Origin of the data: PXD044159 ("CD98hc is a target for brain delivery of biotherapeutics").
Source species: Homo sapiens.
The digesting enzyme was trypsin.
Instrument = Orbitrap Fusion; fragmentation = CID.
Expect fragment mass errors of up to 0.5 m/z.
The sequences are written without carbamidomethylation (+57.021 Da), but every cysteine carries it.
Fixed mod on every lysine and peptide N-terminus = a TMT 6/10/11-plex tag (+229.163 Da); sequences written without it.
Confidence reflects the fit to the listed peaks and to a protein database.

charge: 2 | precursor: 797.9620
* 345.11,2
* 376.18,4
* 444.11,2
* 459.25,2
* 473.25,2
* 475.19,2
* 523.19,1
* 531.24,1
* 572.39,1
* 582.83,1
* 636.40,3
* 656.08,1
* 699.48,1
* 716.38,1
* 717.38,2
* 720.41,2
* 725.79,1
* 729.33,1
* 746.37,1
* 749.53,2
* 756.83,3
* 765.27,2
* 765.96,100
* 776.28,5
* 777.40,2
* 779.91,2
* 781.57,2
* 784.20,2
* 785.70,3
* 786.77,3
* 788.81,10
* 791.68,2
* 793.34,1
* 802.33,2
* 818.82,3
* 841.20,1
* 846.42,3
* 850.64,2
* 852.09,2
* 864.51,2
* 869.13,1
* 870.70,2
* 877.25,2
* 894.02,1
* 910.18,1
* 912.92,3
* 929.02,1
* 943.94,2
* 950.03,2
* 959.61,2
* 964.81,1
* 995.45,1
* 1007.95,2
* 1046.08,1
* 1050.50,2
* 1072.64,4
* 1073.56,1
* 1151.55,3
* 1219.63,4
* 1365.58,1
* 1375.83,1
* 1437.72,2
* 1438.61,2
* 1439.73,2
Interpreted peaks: 376.18 = y1; 636.40 = y3; 749.53 = y4; 788.81 = precursor-H2O 2+; 846.42 = b6; 1072.64 = b8; 1073.56 = b8 isotope; 1151.55 = y8; 1219.63 = b9
Top candidate: DVSSVELLM[Oxidation]K - 90%
Modified residues: oxidation on M9
Mass error: +2.6 ppm
Protein match: Spectrin beta chain, erythrocytic (SPTB, P11277)
Position in protein: 1934-1943
Observed mass: 1593.909 Da